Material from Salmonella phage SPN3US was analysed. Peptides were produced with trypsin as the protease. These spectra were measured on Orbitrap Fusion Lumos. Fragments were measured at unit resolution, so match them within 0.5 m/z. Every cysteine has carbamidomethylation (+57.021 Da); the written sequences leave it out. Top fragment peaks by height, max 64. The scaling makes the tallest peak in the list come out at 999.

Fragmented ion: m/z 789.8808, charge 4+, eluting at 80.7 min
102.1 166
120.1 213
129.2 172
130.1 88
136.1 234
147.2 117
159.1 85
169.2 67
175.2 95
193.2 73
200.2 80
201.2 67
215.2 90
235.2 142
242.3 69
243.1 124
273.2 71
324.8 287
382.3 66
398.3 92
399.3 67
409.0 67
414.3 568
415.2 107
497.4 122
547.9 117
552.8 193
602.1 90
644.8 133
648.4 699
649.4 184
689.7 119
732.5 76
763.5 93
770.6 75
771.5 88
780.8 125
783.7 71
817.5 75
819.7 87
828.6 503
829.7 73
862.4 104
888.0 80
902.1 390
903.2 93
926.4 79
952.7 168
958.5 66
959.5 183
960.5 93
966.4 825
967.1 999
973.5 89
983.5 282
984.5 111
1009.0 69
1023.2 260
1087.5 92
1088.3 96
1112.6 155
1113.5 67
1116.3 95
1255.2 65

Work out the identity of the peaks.
y(1) +K 147.2, y(3)++ +GI 159.1, y(4) +P 414.3, y(6) +PH 648.4, y(6)++ 324.8, y(7) +D 763.5, y(8) +Y 926.4, y(9) +G 983.5, y(10) +E 1112.6, b(3) +RKP 382.3, b(4) +D 497.4, b(8) 959.5, b(13)++ 828.6, b(14)++ +F 902.1, b(15)++ +E 966.4, b(15)+++ 644.8, b(16)++ +I 1023.2, b(17)++ +E 1087.5, b(18)++ +G 1116.3, b(20)++ +YD 1255.2, y(2)-H2O 242.3, y(2)-NH3 243.1, y(17)-H2O++ 1009.0, b(13)-H2O++ 819.7, a(1) 129.2, b(13)+++ or b(9)-H2O++ 552.8, imm F 120.1, imm Y 136.1, y(4) isotope 415.2, y(6) isotope 649.4, b(8) isotope 960.5, y(9) isotope 984.5, y(10) isotope 1113.5

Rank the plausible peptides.
RKPDSLFDYRFDDFEIEGYDPHPGIK (99%)

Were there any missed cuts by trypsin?
2 left uncut: after R1 and R10.